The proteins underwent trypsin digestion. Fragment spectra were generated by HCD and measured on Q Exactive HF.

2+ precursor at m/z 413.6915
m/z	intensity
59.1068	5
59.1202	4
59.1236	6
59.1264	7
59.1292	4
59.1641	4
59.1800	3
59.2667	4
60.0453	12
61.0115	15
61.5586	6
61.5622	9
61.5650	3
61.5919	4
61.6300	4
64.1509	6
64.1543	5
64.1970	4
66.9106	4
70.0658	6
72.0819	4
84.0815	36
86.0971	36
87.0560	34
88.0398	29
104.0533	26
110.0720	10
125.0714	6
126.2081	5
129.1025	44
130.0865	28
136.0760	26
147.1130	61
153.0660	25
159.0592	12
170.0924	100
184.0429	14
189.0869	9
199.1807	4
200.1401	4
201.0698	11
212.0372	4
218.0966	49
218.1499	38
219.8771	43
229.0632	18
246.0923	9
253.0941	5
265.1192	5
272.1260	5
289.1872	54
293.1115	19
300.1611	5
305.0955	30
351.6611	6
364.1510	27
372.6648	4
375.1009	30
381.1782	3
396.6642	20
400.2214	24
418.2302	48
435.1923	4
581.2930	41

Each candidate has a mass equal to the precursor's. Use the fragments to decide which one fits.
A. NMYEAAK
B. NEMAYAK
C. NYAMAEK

A. How many b and y ions does each candidate match? 6 for A, 2 for B and 1 for C.

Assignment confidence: confident
Fragment assignments:
84.0815	imm(K-NH3)
87.0560	a1
104.0533	imm(M)
129.1025	y1-H2O
130.0865	y1-NH3
136.0760	imm(Y)
147.1130	y1
200.1401	y2-H2O
218.0966	a2
218.1499	y2
229.0632	b2-NH3
246.0923	b2
265.1192	YE-CO internal
272.1260	EAA internal
289.1872	y3
293.1115	YE internal
364.1510	YEA internal
400.2214	y4-H2O
418.2302	y4
581.2930	y5